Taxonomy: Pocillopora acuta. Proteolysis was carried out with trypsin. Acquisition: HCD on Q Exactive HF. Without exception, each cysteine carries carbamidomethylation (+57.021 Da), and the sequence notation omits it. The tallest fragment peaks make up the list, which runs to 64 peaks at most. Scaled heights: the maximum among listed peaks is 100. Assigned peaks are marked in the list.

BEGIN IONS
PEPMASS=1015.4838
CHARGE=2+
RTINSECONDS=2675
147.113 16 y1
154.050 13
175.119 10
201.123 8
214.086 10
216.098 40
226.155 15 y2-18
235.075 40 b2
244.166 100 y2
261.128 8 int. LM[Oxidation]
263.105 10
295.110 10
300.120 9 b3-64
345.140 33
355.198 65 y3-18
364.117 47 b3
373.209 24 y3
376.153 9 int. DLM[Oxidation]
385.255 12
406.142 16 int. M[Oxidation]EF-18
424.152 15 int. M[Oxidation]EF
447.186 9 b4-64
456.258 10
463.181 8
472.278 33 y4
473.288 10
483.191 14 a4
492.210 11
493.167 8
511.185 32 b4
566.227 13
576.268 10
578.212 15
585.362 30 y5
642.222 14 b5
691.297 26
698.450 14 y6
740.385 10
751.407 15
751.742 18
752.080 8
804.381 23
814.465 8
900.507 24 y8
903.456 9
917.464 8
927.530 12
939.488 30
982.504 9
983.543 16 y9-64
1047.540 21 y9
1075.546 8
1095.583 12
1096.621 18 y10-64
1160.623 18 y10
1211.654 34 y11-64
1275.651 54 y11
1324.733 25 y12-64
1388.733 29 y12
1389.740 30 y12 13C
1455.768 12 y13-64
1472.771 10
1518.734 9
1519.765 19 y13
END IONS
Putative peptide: SM[Oxidation]EFMIDLM[Oxidation]SDIIVEPK
Confidence: 99%
Molecular formula: C88H144N18O30S3
Intensity explained: 64%
Stretches of unproven order: S1-M2, S10-D11